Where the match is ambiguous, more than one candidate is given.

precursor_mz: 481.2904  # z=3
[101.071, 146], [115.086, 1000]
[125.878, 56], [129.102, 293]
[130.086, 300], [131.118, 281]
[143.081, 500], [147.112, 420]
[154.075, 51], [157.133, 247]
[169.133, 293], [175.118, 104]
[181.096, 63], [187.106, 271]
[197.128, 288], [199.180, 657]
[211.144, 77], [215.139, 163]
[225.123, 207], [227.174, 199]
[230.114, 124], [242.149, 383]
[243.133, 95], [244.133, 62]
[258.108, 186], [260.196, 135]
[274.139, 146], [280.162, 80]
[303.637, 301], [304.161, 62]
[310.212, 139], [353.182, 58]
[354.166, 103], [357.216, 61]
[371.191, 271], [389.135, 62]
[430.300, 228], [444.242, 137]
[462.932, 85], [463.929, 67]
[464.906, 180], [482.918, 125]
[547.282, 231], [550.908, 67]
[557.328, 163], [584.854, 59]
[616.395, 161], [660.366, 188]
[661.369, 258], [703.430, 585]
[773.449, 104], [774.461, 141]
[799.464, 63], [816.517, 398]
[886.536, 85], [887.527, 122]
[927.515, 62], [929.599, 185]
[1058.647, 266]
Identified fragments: y1 at 147.112; y2 at 260.196; y4 at 430.300; y5 at 616.395; y6 at 703.430; y7 at 816.517; y8 at 929.599; y9 at 1058.647; b2 at 143.081; y1-H2O at 129.102; y1-NH3 at 130.086; y10-H2O++ at 584.854; a2 at 115.086; internal LQE-H2O at 353.182; internal LQE at 371.191; internal LSK[Carboxymethyl]G at 444.242; immonium Q at 101.071
Peptide candidates:
#1 AALQELLSK[Carboxymethyl]GLIK 75%
#2 something else 25%

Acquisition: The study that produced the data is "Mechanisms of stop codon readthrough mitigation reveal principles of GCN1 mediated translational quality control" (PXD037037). Organisms in this study: Caenorhabditis elegans and Homo sapiens. Protein cleavage by trypsin. Acquisition: HCD on Q Exactive HF.